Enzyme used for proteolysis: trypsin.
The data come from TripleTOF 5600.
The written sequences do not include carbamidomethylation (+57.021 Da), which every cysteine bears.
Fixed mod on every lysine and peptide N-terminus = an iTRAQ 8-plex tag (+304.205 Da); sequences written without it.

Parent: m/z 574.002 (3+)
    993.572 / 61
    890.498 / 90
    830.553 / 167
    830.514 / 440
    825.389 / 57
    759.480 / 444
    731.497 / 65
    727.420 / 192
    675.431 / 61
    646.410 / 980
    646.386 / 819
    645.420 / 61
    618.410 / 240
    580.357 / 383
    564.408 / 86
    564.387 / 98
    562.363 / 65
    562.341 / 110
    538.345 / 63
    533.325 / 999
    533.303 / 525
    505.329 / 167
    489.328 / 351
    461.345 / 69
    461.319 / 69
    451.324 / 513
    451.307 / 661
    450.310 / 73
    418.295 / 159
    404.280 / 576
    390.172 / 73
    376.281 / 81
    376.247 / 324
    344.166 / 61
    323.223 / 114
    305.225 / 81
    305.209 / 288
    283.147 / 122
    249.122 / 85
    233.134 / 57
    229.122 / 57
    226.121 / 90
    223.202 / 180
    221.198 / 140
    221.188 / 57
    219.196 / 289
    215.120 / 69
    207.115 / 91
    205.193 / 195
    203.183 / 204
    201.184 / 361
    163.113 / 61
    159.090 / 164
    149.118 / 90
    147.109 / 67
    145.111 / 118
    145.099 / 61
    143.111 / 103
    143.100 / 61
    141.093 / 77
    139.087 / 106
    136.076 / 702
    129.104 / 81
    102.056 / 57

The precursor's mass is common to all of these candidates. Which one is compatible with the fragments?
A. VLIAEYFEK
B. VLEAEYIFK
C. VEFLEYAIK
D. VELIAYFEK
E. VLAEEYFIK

Option D: VELIAYFEK. Matches (b and y ions) = 7 for A, 3 for B, 4 for C, 10 for D and 3 for E.

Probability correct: 0.99
Peak annotations: 533.325 is b(2); 646.410 is b(3); 136.076 is Imm-Y; 404.280 is b(1); 451.324 is y(1); 759.480 is b(4); 830.514 is b(5); 580.357 is y(2); 305.209 is intact tag; 618.410 is a(3); 727.420 is y(3); 505.329 is a(2); 562.341 is y(2)-H2O; 890.498 is y(4); 376.281 is a(1); 731.497 is a(4); 993.572 is b(6); 102.056 is Imm-E